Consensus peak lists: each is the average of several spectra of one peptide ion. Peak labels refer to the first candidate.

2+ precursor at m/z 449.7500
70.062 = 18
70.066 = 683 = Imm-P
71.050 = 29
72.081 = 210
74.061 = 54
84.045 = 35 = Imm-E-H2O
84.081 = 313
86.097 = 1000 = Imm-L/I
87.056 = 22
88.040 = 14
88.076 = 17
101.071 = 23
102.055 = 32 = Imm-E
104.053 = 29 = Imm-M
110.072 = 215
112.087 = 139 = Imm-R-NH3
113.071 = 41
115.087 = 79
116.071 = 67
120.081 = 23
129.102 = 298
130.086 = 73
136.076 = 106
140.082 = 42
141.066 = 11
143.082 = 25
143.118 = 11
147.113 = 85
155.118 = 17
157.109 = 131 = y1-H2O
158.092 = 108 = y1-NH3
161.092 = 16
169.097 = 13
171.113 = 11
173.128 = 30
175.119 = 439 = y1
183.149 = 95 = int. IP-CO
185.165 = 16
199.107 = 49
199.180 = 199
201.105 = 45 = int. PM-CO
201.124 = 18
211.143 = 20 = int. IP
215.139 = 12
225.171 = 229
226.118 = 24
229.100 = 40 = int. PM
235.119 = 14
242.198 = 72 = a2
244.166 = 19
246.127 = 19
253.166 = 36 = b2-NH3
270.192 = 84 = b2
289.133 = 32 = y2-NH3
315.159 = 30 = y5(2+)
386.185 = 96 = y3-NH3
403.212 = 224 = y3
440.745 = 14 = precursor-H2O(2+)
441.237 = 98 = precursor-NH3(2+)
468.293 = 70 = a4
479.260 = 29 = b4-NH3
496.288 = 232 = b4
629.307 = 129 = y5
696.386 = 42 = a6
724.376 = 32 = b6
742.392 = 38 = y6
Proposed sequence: RIPEPMR
Confidence: 95%
Lower-ranked matches: n/a
Chemical formula: C38H67N13O10S | Calculated monoisotopic mass: 897.4855 Da | From protein: Cyclic di-GMP binding protein BcsE (bcsE, P37657) | Taxon: Escherichia coli | Order not fixed by the main ion series: P3-E4, P5-M6

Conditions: The sample under study is from Escherichia coli. These are HCD spectra.